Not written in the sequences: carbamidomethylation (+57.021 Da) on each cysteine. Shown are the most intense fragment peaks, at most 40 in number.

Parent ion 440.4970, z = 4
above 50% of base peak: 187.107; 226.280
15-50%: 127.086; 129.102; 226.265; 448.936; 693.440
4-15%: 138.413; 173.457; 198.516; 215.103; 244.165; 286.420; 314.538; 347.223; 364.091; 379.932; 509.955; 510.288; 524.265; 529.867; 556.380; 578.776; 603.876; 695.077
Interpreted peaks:
y2 +PK 244.165
y5 +ALK 556.380
y6 +H 693.440
y6++ 347.223
y11++ 603.876
b2 +DV 215.103
y1-H2O 129.102
a2 187.107
Possible identities: {"DVSNHVVLAMHALKPK": "good"}
Molecular formula: C78H131N23O21S
Explained intensity: 41%
Cleavages seen: 5 of 15
From protein: Eukaryotic translation initiation factor 3 subunit 7 (CHLRE_05g242300v5, A0A2K3DSI2)
Protein's organism: Chlamydomonas reinhardtii
Stretches of unproven order: D1-V2, S3-H5, V6-M10, A12-K14, P15-K16

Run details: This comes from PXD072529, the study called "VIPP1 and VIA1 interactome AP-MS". Species in the dataset: Synechocystis sp. PCC 6803 and Chlamydomonas reinhardtii. Digestion of the proteins employed trypsin. These are HCD spectra.